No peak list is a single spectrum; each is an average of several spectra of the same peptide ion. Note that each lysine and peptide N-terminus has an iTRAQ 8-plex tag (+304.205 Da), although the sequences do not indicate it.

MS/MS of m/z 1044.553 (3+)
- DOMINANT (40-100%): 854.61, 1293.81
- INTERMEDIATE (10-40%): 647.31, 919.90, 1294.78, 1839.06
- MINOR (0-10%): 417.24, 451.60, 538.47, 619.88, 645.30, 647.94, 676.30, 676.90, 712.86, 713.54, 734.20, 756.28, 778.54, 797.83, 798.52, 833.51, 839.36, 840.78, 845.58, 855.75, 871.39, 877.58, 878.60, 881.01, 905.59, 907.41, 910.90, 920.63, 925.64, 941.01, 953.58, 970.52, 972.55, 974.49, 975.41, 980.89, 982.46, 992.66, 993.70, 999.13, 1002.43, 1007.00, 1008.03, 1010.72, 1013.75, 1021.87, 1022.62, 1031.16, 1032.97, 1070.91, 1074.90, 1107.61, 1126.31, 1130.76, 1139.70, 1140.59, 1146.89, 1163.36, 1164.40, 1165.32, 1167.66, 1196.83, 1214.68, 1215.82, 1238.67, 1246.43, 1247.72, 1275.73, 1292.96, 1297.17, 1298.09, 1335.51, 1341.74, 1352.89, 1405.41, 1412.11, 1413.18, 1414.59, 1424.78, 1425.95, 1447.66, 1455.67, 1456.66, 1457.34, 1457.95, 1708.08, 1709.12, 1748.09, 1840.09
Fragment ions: 538.47 y_2, 647.31 y_9++, 734.20 b_11++, 845.58 b_13-H2O++, 854.61 b_13++, 877.58 y_5, 878.60 y_5 iso1, 919.90 b_14++, 925.64 b_6, 992.66 y_6, 993.70 y_6 iso1, 1139.70 y_7, 1140.59 y_7 iso1, 1293.81 y_9, 1294.78 y_9 iso1, 1424.78 y_10, 1425.95 y_10 iso1, 1708.08 b_13, 1709.12 b_13 iso1, 1839.06 b_14, 1840.09 b_14 iso1
Interpretation: GSEVTFIEALDQLMPGFDPEISK
Probability: 0.99
Chemical formula: C127[13C]14H223N31[15N]2O44S | Share of listed intensity explained: 67% | Stretches of unproven order: G1-F6, I7-D11, Q12-L13, P15-G16, P19-I21, S22-K23

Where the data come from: The sample was taken from Arabidopsis thaliana. Fragmentation was carried out by CID. Fragment m/z values are accurate only to about 0.5.